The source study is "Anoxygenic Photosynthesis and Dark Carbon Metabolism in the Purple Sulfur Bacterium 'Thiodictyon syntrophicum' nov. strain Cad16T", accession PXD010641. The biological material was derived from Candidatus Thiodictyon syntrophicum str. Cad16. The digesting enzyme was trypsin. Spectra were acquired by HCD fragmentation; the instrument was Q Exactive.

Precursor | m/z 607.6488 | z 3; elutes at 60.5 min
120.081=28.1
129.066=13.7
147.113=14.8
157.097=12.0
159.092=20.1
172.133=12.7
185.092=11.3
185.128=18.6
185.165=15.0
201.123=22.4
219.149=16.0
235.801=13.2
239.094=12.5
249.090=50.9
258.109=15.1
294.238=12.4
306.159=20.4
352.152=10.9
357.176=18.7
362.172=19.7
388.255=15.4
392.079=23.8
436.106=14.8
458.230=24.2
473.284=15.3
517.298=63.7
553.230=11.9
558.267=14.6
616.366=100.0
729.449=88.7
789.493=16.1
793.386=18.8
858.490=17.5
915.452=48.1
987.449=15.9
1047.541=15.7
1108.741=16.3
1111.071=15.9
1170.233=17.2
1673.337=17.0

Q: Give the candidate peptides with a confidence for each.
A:
  M(+15.99)TLVTTGNEEIVEQIK, very strong

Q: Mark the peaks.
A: 616.366: y5 | 729.449: y6 | 517.298: y4 | 249.090: b2 | 362.172: b3 | 357.176: int VEQ | 858.490: y7 | 388.255: y3 | 147.113: y1 | 185.092: b2-CH4SO

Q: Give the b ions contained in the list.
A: b2 and b3.

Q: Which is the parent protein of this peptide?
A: Acetolactate synthase small subunit (THSYN_25720, A0A2K8UER2), residues 46 to 61.

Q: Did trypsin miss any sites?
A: No, none.

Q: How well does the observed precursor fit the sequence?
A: The mass error is +0.5 ppm, as the calculated m/z is 607.6485.